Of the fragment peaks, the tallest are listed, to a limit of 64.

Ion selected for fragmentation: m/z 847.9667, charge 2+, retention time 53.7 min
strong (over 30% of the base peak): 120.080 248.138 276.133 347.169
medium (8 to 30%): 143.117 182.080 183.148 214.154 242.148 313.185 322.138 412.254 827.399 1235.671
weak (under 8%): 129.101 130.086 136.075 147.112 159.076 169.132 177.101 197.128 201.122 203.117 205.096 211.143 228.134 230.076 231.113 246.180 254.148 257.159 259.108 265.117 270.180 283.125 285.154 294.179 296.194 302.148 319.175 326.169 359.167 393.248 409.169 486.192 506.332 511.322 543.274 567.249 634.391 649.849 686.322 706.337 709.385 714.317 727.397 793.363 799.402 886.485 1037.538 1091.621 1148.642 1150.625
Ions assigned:
y1+ +K 147.112
y2+ +V 246.180
y4+ +FL 506.332
y5+ +Q 634.391
y9+ 1091.621
y10+ +G 1148.642
y11+ +S 1235.671
b2+ +[+57.0215]-AF 276.133
b3+ +A 347.169
y1-H2O+ 129.101
y1-NH3+ 130.086
a2+ 248.138
a3+ 319.175
internal IS 201.122
internal VQ 228.134
internal GPF 302.148
internal PFN 359.167
Imm-F 120.080
Peptide candidates:
1. [+57.0215]-AFAISGPFNVQFLVK, more likely than not, 75%
Neutral mass: 1693.919 Da

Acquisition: enzyme=trypsin. Precursors were fragmented using HCD.